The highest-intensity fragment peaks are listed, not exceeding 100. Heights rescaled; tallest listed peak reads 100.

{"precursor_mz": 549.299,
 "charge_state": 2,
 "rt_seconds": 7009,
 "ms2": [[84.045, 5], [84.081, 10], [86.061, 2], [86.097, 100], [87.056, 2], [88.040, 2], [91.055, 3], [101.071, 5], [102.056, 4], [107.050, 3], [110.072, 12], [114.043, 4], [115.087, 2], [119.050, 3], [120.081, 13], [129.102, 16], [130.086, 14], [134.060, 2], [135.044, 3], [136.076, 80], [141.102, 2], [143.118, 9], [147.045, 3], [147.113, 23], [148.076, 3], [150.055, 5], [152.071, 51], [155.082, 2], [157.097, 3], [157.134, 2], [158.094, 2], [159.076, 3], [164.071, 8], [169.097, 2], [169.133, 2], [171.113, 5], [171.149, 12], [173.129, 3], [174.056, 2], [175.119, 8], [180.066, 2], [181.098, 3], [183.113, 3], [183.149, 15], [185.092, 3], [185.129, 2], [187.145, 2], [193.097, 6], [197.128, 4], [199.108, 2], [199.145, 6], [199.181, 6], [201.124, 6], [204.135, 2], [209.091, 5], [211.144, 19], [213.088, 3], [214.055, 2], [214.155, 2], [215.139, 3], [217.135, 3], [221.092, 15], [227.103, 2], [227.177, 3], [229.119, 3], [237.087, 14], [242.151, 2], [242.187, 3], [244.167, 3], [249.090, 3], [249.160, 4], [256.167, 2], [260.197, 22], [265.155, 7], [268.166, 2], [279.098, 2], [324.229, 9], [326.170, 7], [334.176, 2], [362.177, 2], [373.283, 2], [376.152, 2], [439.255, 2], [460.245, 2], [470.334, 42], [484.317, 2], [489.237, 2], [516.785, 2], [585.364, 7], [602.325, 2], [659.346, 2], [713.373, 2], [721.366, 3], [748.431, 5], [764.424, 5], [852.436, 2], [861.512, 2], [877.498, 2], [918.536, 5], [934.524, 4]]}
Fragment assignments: none made
Sequences that fit: no confident match
Observed mass: 1096.583 Da

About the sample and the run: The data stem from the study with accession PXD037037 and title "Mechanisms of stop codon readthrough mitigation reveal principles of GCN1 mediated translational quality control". The study's record names Caenorhabditis elegans and Homo sapiens. The protein sample was treated with trypsin for digestion. Setup: Q Exactive HF, HCD.